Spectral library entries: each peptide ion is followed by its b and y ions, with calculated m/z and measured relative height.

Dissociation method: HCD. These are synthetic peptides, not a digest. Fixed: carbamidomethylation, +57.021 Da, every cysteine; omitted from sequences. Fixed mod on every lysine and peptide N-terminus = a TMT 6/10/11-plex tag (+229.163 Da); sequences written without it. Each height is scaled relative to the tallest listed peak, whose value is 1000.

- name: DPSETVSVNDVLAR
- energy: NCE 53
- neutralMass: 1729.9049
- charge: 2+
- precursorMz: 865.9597
           #          m/z         相対強度           帰属
---------------------------------------------------
           1       175.12          620           y1
           2       246.16          120           y2
           3       345.20         1000           b1
           4       359.24           60           y3
           5       442.25           70           b2
           6       458.31          250           y4
           7       529.28          130           b3
           8       573.34           20           y5
           9       658.32          300           b4
          10       687.38           10           y6
          11       759.37          160           b5
          12       858.44           30           b6
          13       945.47           10           b7

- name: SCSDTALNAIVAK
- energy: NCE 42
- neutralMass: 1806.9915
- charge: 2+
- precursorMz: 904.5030
           #          m/z         相対強度           帰属
---------------------------------------------------
           1       317.20          300           b1
           2       376.28          590           y1
           3       447.31          580           y2
           4       477.23          210           b2
           5       546.38          360           y3
           6       564.26          120           b3
           7       659.47          110           y4
           8       679.29         1000           b4
           9       730.50           80           y5
          10       780.34          490           b5
          11       844.55           70           y6
          12       851.38          670           b6
          13       957.63           30           y7
          14       964.46          270           b7
          15      1028.67           20           y8
          16      1078.50          390           b8
          17      1129.71           20           y9
          18      1149.54          230           b9
          19      1262.62           50          b10
          20      1361.69           20          b11

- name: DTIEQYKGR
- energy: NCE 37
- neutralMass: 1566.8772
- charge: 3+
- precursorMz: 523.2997
           #          m/z         相対強度           帰属
---------------------------------------------------
           1       175.12          620           y1
           2       232.14          120           y2
           3       295.20           40         y3²⁺
           4       345.20          460           b1
           5       376.73           60         y4²⁺
           6       440.76          360         y5²⁺
           7       446.24          950           b2
           8       505.29          100         y6²⁺
           9       559.33          750           b3
          10       561.83          120         y7²⁺
          11       612.35          550         y8²⁺
          12       668.88          130         b7²⁺
          13       688.37         1000           b4
          14       697.39          520         b8²⁺
          15       752.46          110           y4
          16       816.43          390           b5
          17       880.52           90           y5
          18       979.49          130           b6
          19      1009.56          140           y6